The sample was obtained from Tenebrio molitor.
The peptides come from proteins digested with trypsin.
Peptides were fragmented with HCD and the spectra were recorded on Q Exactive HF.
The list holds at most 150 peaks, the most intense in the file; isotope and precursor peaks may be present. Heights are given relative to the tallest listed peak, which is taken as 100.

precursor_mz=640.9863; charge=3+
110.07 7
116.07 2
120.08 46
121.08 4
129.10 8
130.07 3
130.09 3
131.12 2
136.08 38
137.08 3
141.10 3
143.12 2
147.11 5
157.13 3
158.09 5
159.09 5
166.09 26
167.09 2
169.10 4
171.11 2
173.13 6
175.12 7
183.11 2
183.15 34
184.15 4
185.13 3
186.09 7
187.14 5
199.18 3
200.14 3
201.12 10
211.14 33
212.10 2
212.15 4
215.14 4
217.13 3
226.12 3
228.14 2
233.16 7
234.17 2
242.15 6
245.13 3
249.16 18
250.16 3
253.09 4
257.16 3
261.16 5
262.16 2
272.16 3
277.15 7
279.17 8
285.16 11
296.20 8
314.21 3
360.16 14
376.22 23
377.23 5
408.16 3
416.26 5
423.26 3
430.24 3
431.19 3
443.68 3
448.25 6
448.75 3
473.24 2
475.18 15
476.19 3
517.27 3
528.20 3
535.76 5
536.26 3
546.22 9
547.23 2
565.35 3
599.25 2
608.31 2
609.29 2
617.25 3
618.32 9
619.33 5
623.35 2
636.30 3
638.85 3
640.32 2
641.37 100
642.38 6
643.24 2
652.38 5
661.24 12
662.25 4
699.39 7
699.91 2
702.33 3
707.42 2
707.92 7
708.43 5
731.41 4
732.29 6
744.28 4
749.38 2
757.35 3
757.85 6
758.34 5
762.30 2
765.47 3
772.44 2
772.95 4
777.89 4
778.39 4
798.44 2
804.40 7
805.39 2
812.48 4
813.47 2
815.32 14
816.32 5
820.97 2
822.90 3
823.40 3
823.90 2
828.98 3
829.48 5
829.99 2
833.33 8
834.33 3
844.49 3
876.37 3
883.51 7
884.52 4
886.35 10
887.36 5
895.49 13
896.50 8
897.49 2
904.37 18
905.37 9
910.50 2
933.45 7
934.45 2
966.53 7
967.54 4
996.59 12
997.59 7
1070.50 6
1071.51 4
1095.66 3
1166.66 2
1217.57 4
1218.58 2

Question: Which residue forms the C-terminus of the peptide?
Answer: Arginine, R.

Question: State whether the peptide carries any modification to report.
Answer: Nope.

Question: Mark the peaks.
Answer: 120.08 -> imm. F, 136.08 -> imm. Y, 249.16 -> a2, 618.32 -> y5, 277.15 -> b2, 110.07 -> imm. H, 933.45 -> y7, 175.12 -> y1, 804.40 -> y6, 757.85 -> y11-NH3++, 1070.50 -> y8, 158.09 -> y1-NH3, 619.33 -> y5 isotope, 416.26 -> y3, 159.09 -> imm. W, 535.76 -> y8++, 121.08 -> imm. F isotope, 1217.57 -> y9, 1071.51 -> y8 isotope, 137.08 -> imm. Y isotope, 757.35 -> y11-H2O++, 822.90 -> y12++, 823.40 -> y12++ isotope, 702.33 -> y10++, 536.26 -> y8++ isotope, 250.16 -> a2 isotope, 934.45 -> y7 isotope, 1218.58 -> y9 isotope, 609.29 -> y9++, 823.90 -> y12++ 2nd isotope

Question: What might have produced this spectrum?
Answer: YLIQWFHEWSDLQR
Confidence in the match: 99%

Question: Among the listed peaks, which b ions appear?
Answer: b2.

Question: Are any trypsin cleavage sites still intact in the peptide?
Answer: There are none.

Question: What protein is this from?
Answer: Uncharacterized protein (GEV33_004996, A0A8J6LF83), residues 10 to 23.